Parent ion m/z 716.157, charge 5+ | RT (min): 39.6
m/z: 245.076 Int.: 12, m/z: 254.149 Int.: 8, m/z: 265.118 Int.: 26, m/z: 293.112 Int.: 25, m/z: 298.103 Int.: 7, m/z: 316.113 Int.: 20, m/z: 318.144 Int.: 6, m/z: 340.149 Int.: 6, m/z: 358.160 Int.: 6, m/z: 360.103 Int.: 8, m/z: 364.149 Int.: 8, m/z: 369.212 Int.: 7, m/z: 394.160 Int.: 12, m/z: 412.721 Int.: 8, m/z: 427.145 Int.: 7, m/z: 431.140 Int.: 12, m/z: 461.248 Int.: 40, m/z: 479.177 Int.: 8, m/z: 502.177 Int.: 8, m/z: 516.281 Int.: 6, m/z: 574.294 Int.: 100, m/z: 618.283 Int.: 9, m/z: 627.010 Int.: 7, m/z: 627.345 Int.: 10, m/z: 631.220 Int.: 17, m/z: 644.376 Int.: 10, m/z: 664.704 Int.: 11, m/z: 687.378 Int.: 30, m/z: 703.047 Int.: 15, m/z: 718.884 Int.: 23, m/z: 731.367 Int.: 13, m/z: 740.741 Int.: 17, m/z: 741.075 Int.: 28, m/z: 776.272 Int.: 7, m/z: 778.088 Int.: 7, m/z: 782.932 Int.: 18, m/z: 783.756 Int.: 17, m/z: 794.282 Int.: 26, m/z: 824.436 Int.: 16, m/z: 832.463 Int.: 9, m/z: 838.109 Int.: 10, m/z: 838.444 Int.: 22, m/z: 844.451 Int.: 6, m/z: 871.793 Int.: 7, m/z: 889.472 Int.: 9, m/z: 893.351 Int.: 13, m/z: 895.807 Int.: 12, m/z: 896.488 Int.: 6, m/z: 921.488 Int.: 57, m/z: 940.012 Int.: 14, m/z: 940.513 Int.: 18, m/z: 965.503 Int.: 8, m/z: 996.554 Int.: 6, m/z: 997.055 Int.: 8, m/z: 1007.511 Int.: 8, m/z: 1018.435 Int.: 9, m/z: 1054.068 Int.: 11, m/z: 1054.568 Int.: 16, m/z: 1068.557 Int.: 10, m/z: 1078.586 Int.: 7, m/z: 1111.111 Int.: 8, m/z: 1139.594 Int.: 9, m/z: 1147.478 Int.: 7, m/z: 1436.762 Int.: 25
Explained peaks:
* 574.29 = y5
* 687.38 = y6
* 824.44 = y7
* 412.72 = y7 2+
* 921.49 = y8
* 461.25 = y8 2+
* 1068.56 = y9
* 1139.59 = y10
* 1436.76 = y13
* 718.88 = y13 2+
* 782.93 = y14 2+
* 832.46 = y15 2+
* 896.49 = y16 2+
* 940.01 = y17 2+
* 627.01 = y17 3+
* 996.55 = y18 2+
* 664.70 = y18 3+
* 1054.07 = y19 2+
* 703.05 = y19 3+
* 740.74 = y20 3+
* 783.76 = y21 3+
* 838.11 = y22 3+
* 871.79 = y23 3+
* 316.11 = b3
* 431.14 = b4
* 502.18 = b5
* 631.22 = b6
* 794.28 = b7
* 893.35 = b8
* 298.10 = b3-H2O
* 776.27 = b7-H2O
* 245.08 = int DE
* 265.12 = int TY
* 293.11 = int EY
* 340.15 = int EID-H2O
* 358.16 = int EID
* 360.10 = int DED
* 364.15 = int AEY
* 369.21 = int PTVA
* 394.16 = int TYE
* 479.18 = int DAEY
* 516.28 = int PTVAF
* 627.35 = y17 3+ isotope
* 741.08 = y20 3+ isotope
* 838.44 = y22 3+ isotope
* 940.51 = y17 2+ isotope
* 997.06 = y18 2+ isotope
* 1054.57 = y19 2+ isotope
Peptide: ADEDAEYVATYEIDLSQVKPTVAFPHLPSNTR
Confidence: high
Formula: C159H242N40O54
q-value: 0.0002
From protein: 3-isopropylmalate dehydratase large subunit (leuC, A3DHI4)
Location: 251-282
Precursor neutral mass: 3575.749 Da
Stretches of unproven order: A1-E3, P20-V22, P28-R32

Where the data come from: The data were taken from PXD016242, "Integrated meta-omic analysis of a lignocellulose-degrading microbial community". Experimental condition: organism: SEM1b microbial consortium (Ruminiclostridium thermocellum, Coprothermobacter proteolyticus, Methanothermobacter thermautotrophicus and others); material: cells from culture; medium: spruce cellulose medium; time: 18 h. Enzyme used for proteolysis: trypsin. MS/MS on Q Exactive, fragmentation by HCD.